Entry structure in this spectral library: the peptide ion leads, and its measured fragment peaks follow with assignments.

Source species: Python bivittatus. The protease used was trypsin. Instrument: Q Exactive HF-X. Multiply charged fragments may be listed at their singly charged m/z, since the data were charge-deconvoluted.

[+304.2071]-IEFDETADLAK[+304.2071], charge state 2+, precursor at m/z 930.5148
1) 1861.029|100
2) 451.320|73 = y1
3) 1704.910|58
4) 230.170|40
5) 1699.891|38
6) 305.215|38 = cleaved tag
7) 1225.590|33 = b8
8) 418.299|32 = b1
9) 706.369|30
10) 1700.955|30
11) 522.358|26 = y2
12) 635.441|25 = y3
13) 1472.843|25
14) 1401.807|24
15) 819.454|22
16) 809.437|21 = b4
17) 233.180|19
18) 175.119|18
19) 547.341|17 = b2
20) 388.288|17
21) 390.304|16 = a1
22) 1339.678|15
23) 1302.737|14
24) 580.364|13
25) 1051.594|11 = y7
26) 1409.710|10 = b10
27) 120.081|10 = imm. F
28) 232.177|10
29) 1686.882|10
30) 323.225|9
31) 110.072|9
32) 750.468|9 = y4
33) 867.511|9
34) 404.283|9
35) 1139.673|9
36) 1183.648|9
37) 1110.564|9 = b7
38) 1443.741|8
39) 1977.060|8
40) 1041.575|8
41) 693.448|8
42) 780.480|8
43) 1585.927|8
44) 136.076|8
45) 1112.617|7
46) 1039.524|7 = b6
47) 246.156|7
48) 635.333|7
49) 694.409|6 = b3
50) 939.480|6
51) 1046.555|6
52) 922.016|6
53) 539.330|6
54) 1682.863|6
55) 1166.617|6 = y8
56) 434.257|6
57) 1848.020|5
58) 811.430|5
59) 376.288|5
60) 938.477|5 = b5
61) 548.369|5
62) 1313.688|5 = y9
63) 587.384|5
64) 822.509|5
Probability correct: 99%

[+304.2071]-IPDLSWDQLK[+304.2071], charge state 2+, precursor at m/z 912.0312
1) 418.299|100 = b1
2) 1405.765|51 = y9
3) 390.304|47 = a1
4) 1823.057|41 = precursor
5) 451.320|37 = y1
6) 1666.934|31
7) 305.214|30 = cleaved tag
8) 692.463|20 = y3
9) 564.404|16 = y2
10) 630.378|16 = b3
11) 1661.920|14
12) 230.170|13
13) 807.490|13 = y4
14) 1193.685|11 = y7
15) 1080.602|11 = y6
16) 1250.645|10
17) 1131.601|9 = b7
18) 993.569|8 = y5
19) 675.436|8 = y3-NH3
20) 743.463|6 = b4
21) 1759.091|6
22) 830.495|6 = b5
23) 1259.661|5 = b8
24) 233.180|5
25) 1372.747|5 = b9
26) 714.310|4 = int(PDLSWD)
27) 1387.753|4 = y9-H2O
28) 1244.625|4
29) 304.230|4
30) 1009.646|4
31) 213.087|4 = int(PD)
32) 532.325|4
33) 1324.681|3
34) 326.171|3 = int(PDL)
35) 665.452|3
36) 388.288|3
37) 417.295|3
38) 1597.954|3
39) 1226.610|3
40) 955.451|3
41) 765.448|3
42) 614.384|3
43) 842.368|3
44) 1176.598|3
45) 1649.917|3
46) 248.194|2
47) 232.177|2
48) 1101.555|2
49) 674.452|2 = y3-H2O
50) 1805.039|2
51) 1593.893|2
52) 860.463|2
53) 413.203|2 = int(PDLS)
54) 1037.562|2
55) 395.193|2
56) 1308.710|2 = y8
57) 159.092|2 = imm. W
58) 1007.534|2
59) 927.459|2
60) 813.448|2
61) 1016.574|2 = b6
62) 565.333|2
63) 1518.848|2
64) 1223.606|1
Probability correct: 99%

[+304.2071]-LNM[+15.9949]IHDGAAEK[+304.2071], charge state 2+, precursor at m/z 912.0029
1) 1824.004|100
2) 1760.009|84
3) 1666.875|45
4) 1662.861|36
5) 1598.869|35
6) 1603.887|33
7) 779.458|23 = y5
8) 1031.544|19 = y7
9) 451.319|18 = y1
10) 230.170|15
11) 1015.537|13
12) 305.214|12 = cleaved tag
13) 894.488|11 = y6
14) 1805.989|11
15) 418.298|10 = b1
16) 580.363|9 = y2
17) 981.550|8
18) 1327.661|8
19) 433.272|8
20) 233.180|8
21) 1645.841|8
22) 728.462|7 = b4-CH4SO
23) 615.378|7 = b3-CH4SO
24) 1741.992|7
25) 532.341|7 = b2
26) 1373.687|7
27) 980.548|6 = b6-CH4SO
28) 651.400|6 = y3
29) 809.469|6
30) 1585.865|6
31) 1045.549|6
32) 1342.712|5
33) 792.456|5 = b4
34) 1308.688|5 = b10-CH4SO
35) 1581.853|5
36) 1648.864|5
37) 690.373|5
38) 865.521|5 = b5-CH4SO
39) 679.377|5 = b3
40) 434.256|5
41) 674.452|4
42) 1244.645|4
43) 232.177|4
44) 1144.625|4 = y8
45) 1108.608|4 = b8-CH4SO
46) 388.287|4
47) 1179.648|3 = b9-CH4SO
48) 505.294|3
49) 1143.597|3
50) 390.304|3 = a1
51) 852.470|3
52) 1651.860|3
53) 504.347|3 = a2
54) 681.410|3
55) 138.055|3
56) 1527.838|3
57) 323.225|3
58) 1594.840|3
59) 175.119|3
60) 924.495|3
61) 1519.804|3
62) 1688.963|3
63) 209.841|3
64) 1591.835|3
Probability correct: 99%

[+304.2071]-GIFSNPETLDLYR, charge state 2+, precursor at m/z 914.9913
1) 1829.980|100
2) 1673.851|84
3) 1668.837|52
4) 548.372|41
5) 451.266|35 = y3
6) 230.170|21
7) 451.319|20
8) 823.464|19 = b5
9) 175.119|18 = y1
10) 305.214|17 = cleaved tag
11) 362.236|14 = b1
12) 475.319|14 = b2
13) 1006.519|14 = y8
14) 323.225|13
15) 861.535|12
16) 1354.664|11 = y11
17) 233.180|9
18) 1651.817|9
19) 780.426|9 = y6
20) 120.081|9 = imm. F
21) 1207.594|9 = y10
22) 1169.654|8
23) 1655.830|8
24) 622.389|8 = b3
25) 762.469|8
26) 1264.731|7
27) 447.325|7 = a2
28) 1121.562|7
29) 110.072|7
30) 1151.647|6
31) 1600.809|6
32) 1378.717|6 = b10
33) 1024.596|6
34) 388.287|6
35) 136.076|6 = imm. Y
36) 418.299|5
37) 1811.963|5
38) 227.102|5
39) 709.420|5 = b4
40) 508.340|5
41) 232.177|5
42) 805.510|4
43) 678.414|4
44) 404.282|4
45) 1525.765|4
46) 321.156|4 = y2-NH3
47) 562.351|4
48) 1766.065|4
49) 649.383|4
50) 556.260|4 = int(PETLD)
51) 1698.841|3
52) 892.450|3
53) 1104.541|3
54) 2476.239|3
55) 1049.555|3 = b7
56) 580.362|3
57) 1465.796|3
58) 310.139|3 = int(PET-H2O)
59) 734.472|3
60) 288.202|3
61) 328.150|3 = int(PET)
62) 618.376|3
63) 1237.628|3
64) 1046.615|3
Probability correct: 99%

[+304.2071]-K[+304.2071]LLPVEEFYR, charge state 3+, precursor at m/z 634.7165
1) 1745.008|100
2) 1740.995|69
3) 1902.132|68 = precursor
4) 939.456|48 = y7
5) 1581.859|38
6) 1590.896|32
7) 963.684|28 = b3
8) 850.600|20 = b2
9) 1587.883|19
10) 175.119|17 = y1
11) 1165.625|17 = y9
12) 1417.889|16 = b7
13) 614.293|14 = y4
14) 737.515|14 = b1
15) 1579.863|12
16) 485.250|12 = y3
17) 1052.541|11 = y8
18) 1288.846|11 = b6
19) 1589.890|10
20) 1562.835|9
21) 1773.001|9
22) 1515.843|8
23) 136.076|8 = imm. Y
24) 120.081|7 = imm. F
25) 1572.864|7
26) 803.549|7
27) 230.170|7
28) 1672.969|7
29) 935.689|6 = a3
30) 1609.855|6
31) 1619.889|6
32) 1159.807|6 = b5
33) 822.604|6 = a2
34) 321.156|6 = y2-NH3
35) 1508.820|5
36) 1585.882|5
37) 1727.989|5
38) 806.559|5
39) 1723.975|5
40) 1614.873|4
41) 233.180|4
42) 1607.854|4
43) 808.565|4
44) 743.335|4 = y5
45) 355.264|4
46) 305.214|4 = cleaved tag
47) 1669.961|4
48) 158.092|3 = y1-NH3
49) 577.381|3
50) 169.133|3
51) 842.405|3 = y6
52) 455.212|3 = int(PVEE)
53) 326.171|3 = int(PVE)
54) 922.430|3 = y7-NH3
55) 197.128|3
56) 802.547|2
57) 693.475|2
58) 690.463|2
59) 206.092|2
60) 582.398|2
61) 468.224|2 = y3-NH3
62) 774.551|2
63) 1260.762|2
64) 602.282|2 = int(PVEEF)
Probability correct: 99%